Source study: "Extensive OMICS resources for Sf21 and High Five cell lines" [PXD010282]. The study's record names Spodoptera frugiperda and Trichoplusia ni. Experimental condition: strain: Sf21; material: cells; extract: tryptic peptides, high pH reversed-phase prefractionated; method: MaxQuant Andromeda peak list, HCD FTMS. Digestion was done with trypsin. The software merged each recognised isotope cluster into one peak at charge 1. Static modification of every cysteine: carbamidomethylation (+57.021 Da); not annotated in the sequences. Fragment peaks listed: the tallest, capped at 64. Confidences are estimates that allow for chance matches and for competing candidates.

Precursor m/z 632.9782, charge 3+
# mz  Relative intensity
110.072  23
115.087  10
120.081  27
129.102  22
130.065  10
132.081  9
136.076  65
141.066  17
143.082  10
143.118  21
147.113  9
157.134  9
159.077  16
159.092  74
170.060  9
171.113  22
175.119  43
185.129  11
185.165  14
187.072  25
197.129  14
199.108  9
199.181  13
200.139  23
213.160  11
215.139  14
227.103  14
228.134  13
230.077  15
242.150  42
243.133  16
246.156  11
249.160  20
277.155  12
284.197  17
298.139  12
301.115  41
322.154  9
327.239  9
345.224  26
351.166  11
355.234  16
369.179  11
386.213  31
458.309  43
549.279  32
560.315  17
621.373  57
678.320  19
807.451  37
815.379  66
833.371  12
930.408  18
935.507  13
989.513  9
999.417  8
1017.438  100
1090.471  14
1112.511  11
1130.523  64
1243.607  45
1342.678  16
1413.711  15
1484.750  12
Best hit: KVEEMTDEGAWYLVAR
ID confidence: very strong
Molecular formula: C84H129N21O27S | Error: +2.1 ppm | Intensity explained: 29% | Precursor neutral mass: 1895.913 Da
Peak annotations:
159.092 Imm-W
136.076 Imm-Y
621.373 y5
458.309 y4
175.119 y1
807.451 y6
345.224 y3
284.197 int. LVA
1090.471 b10
935.507 y8
833.371 b7
351.166 b6-NH3 2+
246.156 y2